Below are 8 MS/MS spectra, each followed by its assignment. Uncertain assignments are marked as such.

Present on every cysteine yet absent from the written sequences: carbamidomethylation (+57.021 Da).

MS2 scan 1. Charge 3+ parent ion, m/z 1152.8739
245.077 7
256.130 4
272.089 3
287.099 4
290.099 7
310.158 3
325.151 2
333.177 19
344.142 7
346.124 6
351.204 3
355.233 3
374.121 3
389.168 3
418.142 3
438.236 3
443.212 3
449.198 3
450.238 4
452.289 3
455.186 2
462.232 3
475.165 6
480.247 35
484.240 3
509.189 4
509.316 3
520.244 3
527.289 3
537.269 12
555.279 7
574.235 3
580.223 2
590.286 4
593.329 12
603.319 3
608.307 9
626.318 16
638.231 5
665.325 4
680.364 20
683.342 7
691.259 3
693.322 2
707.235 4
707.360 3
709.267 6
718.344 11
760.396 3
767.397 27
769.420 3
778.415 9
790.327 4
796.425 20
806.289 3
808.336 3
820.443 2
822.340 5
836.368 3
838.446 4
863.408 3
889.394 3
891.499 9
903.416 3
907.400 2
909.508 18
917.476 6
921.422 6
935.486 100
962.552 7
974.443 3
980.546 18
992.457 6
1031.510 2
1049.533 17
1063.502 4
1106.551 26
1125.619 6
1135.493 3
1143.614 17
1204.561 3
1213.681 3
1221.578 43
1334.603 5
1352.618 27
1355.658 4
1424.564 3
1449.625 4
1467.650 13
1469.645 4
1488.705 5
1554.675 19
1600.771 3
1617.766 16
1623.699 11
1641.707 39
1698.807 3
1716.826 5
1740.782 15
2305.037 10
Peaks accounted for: y(3) +DAK at 333.177 | y(4) +F at 480.247 | y(5) +I at 593.329 | y(6) +S at 680.364 | y(7) +S at 767.397 | y(9) +PA at 935.486 | y(10) +N at 1049.533 | y(11) +G at 1106.551 | y(12) +N(+0.98) at 1221.578 | y(13) +M at 1352.618 | y(14) +D at 1467.650 | y(15) +S at 1554.675 | y(16) +S at 1641.707 | y(17) +V at 1740.782 | b(6) at 555.279 | b(7) +A at 626.318 | b(8) +G at 683.342 | b(9) +I at 796.425 | b(10) +L at 909.508 | b(11) +A at 980.546 | b(12) +Y at 1143.614 | b(16) at 1617.766 | b(17) +V at 1716.826 | y(4)-18 at 462.232 | y(9)-18 at 917.476 | y(10)-18 at 1031.510 | y(12)-17 at 1204.561 | y(13)-18 at 1334.603 | y(14)-18 at 1449.625 | y(16)-18 at 1623.699 | b(6)-18 at 537.269 | b(7)-18 at 608.307 | b(8)-18 at 665.325 | b(9)-18 at 778.415 | b(10)-18 at 891.499 | b(17)-18 at 1698.807 | int(ED) at 245.077 | int(PAS) at 256.130 | int(SSD-18) at 272.089 | int(N(+0.98)GN) at 287.099 | int(SSD) at 290.099 | int(TED) at 346.124 | int(LAGI) at 355.233 | int(EDE) at 374.121 | int(VSSD) at 389.168 | int(MN(+0.98)GN) at 418.142 | int(DEVV) at 443.212 | int(PLAGI) at 452.289 | int(TEDE) at 475.165 | int(YTED) at 509.189 | int(PASSIF) at 603.319
Possible sequences:
- ASEGPLAGILAYTEDEVVSSDMN(+0.98)GNPASSIFDAK (0.99)
Share of listed intensity explained: 78% | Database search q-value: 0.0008 | Source protein: Glyceraldehyde-3-phosphate dehydrogenase (GPD, Q8WZN0) | Taxon: Sordaria macrospora | Observed mass: 3455.600 Da

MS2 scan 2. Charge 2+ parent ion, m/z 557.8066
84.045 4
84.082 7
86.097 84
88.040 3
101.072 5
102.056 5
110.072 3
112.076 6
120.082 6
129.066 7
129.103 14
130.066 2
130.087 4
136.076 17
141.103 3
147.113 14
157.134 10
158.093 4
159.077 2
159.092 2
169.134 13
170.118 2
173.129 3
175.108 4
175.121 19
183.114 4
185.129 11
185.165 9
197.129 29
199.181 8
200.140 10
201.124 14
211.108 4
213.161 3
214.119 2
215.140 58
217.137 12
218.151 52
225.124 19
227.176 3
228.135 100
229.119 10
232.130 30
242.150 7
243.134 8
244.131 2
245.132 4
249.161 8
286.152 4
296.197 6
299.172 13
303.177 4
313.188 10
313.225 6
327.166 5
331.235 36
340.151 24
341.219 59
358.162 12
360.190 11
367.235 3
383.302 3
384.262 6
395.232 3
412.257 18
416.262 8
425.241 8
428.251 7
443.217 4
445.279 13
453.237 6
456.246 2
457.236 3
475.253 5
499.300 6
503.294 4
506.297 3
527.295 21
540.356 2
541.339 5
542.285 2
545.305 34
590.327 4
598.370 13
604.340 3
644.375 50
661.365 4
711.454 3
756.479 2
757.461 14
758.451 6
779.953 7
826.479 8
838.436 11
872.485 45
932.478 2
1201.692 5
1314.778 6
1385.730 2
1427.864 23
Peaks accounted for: y(1) +R at 175.121 | y(2) +Q at 303.177 | y(3) +L at 416.262 | y(4) +T(+27.99) at 545.305 | y(5) +V at 644.375 | y(6) +L at 757.461 | y(7) +D at 872.485 | b(2) +EI at 243.134 | b(3) +D at 358.162 | y(1)-17 at 158.093 | y(2)-17 at 286.152 | y(4)-18 at 527.295 | b(2)-18 at 225.124 | b(3)-18 at 340.151 | b(4)-18 at 453.237 | a(1) at 102.056 | a(2) at 215.140 | Imm-E-18 at 84.045 | Imm-L/I at 86.097 | Imm-D at 88.040 | Imm-Q at 101.072
Possible sequences:
- EIDLVT(+27.99)LQR (0.90)
Share of listed intensity explained: 35% | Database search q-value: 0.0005 | Source protein: BCAS2 protein (SMACR_03234, A0A8S8ZWN6) | Taxon: Sordaria macrospora | Observed mass: 1113.599 Da

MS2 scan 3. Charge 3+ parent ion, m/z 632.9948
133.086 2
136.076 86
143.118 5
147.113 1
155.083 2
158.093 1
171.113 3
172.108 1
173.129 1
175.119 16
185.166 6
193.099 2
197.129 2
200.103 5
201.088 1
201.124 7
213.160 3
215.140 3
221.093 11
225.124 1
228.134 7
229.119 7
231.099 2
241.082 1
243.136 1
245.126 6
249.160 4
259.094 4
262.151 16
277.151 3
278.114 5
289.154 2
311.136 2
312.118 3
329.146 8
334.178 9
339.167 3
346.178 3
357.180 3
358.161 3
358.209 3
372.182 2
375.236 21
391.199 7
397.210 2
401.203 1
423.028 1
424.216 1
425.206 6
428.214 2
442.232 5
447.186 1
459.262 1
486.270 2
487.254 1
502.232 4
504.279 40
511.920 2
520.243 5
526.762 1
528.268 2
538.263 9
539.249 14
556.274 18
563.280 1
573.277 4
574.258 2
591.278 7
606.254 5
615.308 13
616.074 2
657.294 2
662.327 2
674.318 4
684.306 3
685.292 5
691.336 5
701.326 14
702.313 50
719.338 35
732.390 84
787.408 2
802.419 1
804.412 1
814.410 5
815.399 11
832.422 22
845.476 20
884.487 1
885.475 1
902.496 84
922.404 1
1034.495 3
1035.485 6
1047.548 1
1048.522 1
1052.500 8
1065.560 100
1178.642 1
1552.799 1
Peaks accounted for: y(1) +R at 175.119 | y(2) +S at 262.151 | y(3) +L at 375.236 | y(4) +E at 504.279 | y(6) +VE at 732.390 | y(7) +L at 845.476 | y(8) +G at 902.496 | y(9) +Y at 1065.560 | y(10) +I at 1178.642 | b(2) +QA at 200.103 | b(3) +E at 329.146 | b(4) +L at 442.232 | b(5) +N at 556.274 | b(6) +Y at 719.338 | b(7) +I at 832.422 | b(9) +YG at 1052.500 | y(1)-17 at 158.093 | y(2)-17 at 245.126 | y(3)-17 at 358.209 | y(4)-18 at 486.270 | y(4)-17 at 487.254 | y(5)-18 at 615.308 | y(8)-18 at 884.487 | y(8)-17 at 885.475 | y(9)-18 at 1047.548 | b(3)-18 at 311.136 | b(3)-17 at 312.118 | b(4)-18 at 424.216 | b(4)-17 at 425.206 | b(5)-18 at 538.263 | b(5)-17 at 539.249 | b(6)-18 at 701.326 | b(6)-17 at 702.313 | b(7)-18 at 814.410 | b(7)-17 at 815.399 | b(9)-18 at 1034.495 | b(9)-17 at 1035.485 | a(2) at 172.108 | int(GL-28) at 143.118 | int(GL) at 171.113 | int(LS-28) at 173.129 | int(LV-28) at 185.166 | int(YG-28) at 193.099 | int(AE) at 201.088 | int(LS) at 201.124 | int(LV) at 213.160 | int(EL-28) at 215.140 | int(YG) at 221.093 | int(EL-18) at 225.124 | int(LN) at 228.134 | int(VE) at 229.119 | int(EE-28) at 231.099 | int(EE-18) at 241.082 | int(EL) at 243.136 | int(EE) at 259.094 | int(NY) at 278.114 | int(IYG) at 334.178 | int(ELN-18) at 339.167 | int(ELN) at 357.180 | int(VEE) at 358.161 | int(LNY) at 391.199 | int(AELN) at 428.214 | int(ELNY) at 520.243 | Imm-Y at 136.076
Possible sequences:
- QAELNYIYGLVEELSR (0.99)
Share of listed intensity explained: 91% | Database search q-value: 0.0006 | Source protein: Uncharacterized protein (SMACR_05559, A0A8S8ZTV1) | Taxon: Sordaria macrospora | Observed mass: 1895.963 Da

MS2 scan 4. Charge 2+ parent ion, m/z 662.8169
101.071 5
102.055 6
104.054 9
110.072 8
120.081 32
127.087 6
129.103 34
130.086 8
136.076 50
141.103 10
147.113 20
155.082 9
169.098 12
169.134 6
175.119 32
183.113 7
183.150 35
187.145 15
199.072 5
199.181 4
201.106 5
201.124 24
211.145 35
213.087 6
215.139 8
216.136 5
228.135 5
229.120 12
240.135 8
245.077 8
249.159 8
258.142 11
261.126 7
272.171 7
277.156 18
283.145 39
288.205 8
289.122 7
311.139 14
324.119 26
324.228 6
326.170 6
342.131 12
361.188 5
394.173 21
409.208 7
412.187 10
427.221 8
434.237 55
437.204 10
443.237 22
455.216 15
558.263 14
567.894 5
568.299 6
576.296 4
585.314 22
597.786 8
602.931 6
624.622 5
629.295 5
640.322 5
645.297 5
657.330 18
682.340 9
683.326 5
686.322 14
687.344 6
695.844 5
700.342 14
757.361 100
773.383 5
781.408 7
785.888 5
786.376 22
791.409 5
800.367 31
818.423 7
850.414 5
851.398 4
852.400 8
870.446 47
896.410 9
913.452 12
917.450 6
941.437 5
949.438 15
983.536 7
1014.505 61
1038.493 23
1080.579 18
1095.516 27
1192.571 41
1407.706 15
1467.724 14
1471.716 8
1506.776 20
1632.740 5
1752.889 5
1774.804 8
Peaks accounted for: y(1) +R at 175.119 | y(2) +P at 272.171 | y(4) +GN at 443.237 | y(5) +N(+0.98) at 558.263 | y(6) +A at 629.295 | y(7) +G at 686.322 | y(8) +N at 800.367 | y(9) +I at 913.452 | y(10) +T at 1014.505 | b(2) +FY at 311.139 | b(3) +T at 412.187 | b(3)-18 at 394.173 | a(2) at 283.145 | Imm-F at 120.081 | Imm-Y at 136.076
Possible sequences:
- FYTINGAN(+0.98)GNPR (0.99)
Share of listed intensity explained: 25% | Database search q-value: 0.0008 | Source protein: ubiquitinyl hydrolase 1 (SMACR_02643, A0A8S9A397) | Taxon: Sordaria macrospora | Observed mass: 1323.619 Da

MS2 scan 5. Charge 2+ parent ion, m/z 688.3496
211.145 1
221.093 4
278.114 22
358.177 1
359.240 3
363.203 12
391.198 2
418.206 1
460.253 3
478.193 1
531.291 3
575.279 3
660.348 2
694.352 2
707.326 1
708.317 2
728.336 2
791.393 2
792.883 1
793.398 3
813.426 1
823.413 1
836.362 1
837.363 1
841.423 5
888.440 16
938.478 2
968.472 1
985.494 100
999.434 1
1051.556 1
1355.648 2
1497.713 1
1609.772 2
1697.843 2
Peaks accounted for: y(3) +ALR at 359.240 | y(5) +WD at 660.348 | y(6) +M at 791.393 | y(7) +P at 888.440 | y(8) +P at 985.494 | b(2) +YG at 221.093 | b(3) +G at 278.114 | b(4) +L at 391.198 | y(8)-17 at 968.472 | b(9)-18 at 999.434 | a(4) at 363.203 | int(LP) at 211.145
Possible sequences:
- YGGLPPMWDALR (0.90)
Share of listed intensity explained: 80% | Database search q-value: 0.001 | Source protein: PRO22 (pro22, A0A8S8ZZ05) | Taxon: Sordaria macrospora | Observed mass: 1374.685 Da

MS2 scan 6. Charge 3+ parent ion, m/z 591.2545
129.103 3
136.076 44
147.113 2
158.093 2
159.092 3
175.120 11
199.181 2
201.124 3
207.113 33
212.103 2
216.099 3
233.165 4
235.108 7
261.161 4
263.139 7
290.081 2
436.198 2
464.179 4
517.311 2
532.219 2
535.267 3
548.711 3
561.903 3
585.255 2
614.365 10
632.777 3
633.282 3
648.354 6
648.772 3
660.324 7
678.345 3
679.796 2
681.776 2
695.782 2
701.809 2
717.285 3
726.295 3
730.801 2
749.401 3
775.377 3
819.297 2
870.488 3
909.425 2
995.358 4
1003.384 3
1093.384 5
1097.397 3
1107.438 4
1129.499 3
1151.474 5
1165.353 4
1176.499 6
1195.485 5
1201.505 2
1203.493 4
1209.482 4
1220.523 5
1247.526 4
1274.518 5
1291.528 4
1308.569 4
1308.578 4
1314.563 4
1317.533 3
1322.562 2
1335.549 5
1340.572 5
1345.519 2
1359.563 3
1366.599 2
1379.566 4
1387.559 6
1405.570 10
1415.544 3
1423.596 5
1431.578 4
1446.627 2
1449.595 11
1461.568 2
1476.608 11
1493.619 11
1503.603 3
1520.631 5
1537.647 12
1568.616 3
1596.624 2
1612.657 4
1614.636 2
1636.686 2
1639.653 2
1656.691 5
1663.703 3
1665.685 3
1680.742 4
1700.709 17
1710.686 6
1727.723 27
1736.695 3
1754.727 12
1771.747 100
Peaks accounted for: no assignments
Possible sequences: none found
Observed mass: 1770.742 Da

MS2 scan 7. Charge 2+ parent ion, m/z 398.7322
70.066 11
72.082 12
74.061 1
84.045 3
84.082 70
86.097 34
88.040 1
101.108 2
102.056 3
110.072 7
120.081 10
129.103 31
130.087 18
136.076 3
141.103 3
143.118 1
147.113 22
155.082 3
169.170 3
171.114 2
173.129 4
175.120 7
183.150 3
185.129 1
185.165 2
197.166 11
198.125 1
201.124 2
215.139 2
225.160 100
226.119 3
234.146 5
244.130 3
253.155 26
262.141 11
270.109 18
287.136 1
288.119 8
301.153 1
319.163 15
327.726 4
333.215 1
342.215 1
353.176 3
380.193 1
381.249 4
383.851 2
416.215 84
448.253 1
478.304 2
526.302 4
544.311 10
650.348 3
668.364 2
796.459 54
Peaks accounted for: y(1) +K at 147.113 | y(2) +S(+27.99) at 262.141 | y(3) +G at 319.163 | y(4) +P at 416.215 | b(4) at 381.249 | b(5) +P at 478.304 | b(7) +GS(+27.99) at 650.348 | y(1)-18 at 129.103 | y(1)-17 at 130.087 | y(2)-18 at 244.130 | y(3)-18 at 301.153 | precursor at 796.459 | int(PGS(+27.99)) at 270.109 | Imm-P at 70.066 | Imm-K-17 at 84.082 | Imm-L/I at 86.097 | Imm-K at 101.108
Possible sequences:
- LIGPPGS(+27.99)K (0.90)
Share of listed intensity explained: 60% | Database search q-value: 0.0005 | Source protein: Glutamine synthetase (SMACR_05987, A0A8S8ZW67) | Taxon: Sordaria macrospora | Observed mass: 795.450 Da

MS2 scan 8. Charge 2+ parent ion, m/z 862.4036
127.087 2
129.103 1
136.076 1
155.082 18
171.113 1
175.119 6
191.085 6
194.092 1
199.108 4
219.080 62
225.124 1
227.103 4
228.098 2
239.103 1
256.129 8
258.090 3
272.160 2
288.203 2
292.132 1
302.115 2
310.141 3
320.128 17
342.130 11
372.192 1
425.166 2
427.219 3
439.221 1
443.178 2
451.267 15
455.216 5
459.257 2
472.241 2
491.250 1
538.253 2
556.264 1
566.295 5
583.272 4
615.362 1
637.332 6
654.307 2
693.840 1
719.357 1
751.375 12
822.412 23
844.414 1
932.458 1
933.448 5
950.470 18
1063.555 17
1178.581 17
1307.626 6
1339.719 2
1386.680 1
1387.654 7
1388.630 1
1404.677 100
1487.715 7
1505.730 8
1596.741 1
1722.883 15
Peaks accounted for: y(1) +R at 175.119 | y(2) +I at 288.203 | y(3) +Y at 451.267 | y(4) +D at 566.295 | y(5) +A at 637.332 | y(6) +N at 751.375 | y(7) +A at 822.412 | y(8) +Q at 950.470 | y(9) +L at 1063.555 | y(10) +D at 1178.581 | y(11) +E at 1307.626 | y(12) +P at 1404.677 | y(13) +T at 1505.730 | b(2) +M(+15.99)A at 219.080 | b(3) +T at 320.128 | y(8)-18 at 932.458 | y(8)-17 at 933.448 | y(12)-17 at 1387.654 | y(12)-18^2 at 693.840 | y(13)-18 at 1487.715 | b(2)-64 at 155.082 | b(3)-64 at 256.129 | b(3)-18 at 302.115 | a(2) at 191.085 | a(3) at 292.132 | int(TP-28) at 171.113 | int(TP) at 199.108 | int(PE) at 227.103 | int(PED) at 342.130 | int(TPED) at 443.178 | int(PEDL) at 455.216 | int(PEDLQ) at 583.272 | int(PEDLQA) at 654.307 | Imm-Y at 136.076
Possible sequences:
- M(+15.99)ATPEDLQANADYIR (0.99)
Share of listed intensity explained: 88% | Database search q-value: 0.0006 | Source protein: Biotin carboxylase (SMACR_09567, A0A8S8ZG96) | Taxon: Sordaria macrospora | Observed mass: 1722.793 Da

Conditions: Source species: Sordaria macrospora. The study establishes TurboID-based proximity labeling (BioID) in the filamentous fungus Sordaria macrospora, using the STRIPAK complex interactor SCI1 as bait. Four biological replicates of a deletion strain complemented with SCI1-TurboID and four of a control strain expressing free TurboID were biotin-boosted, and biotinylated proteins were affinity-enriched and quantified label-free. Enzymatic digestion was performed using trypsin. Recorded on Q Exactive HF. Note that fragments of known charge are reported as if singly charged.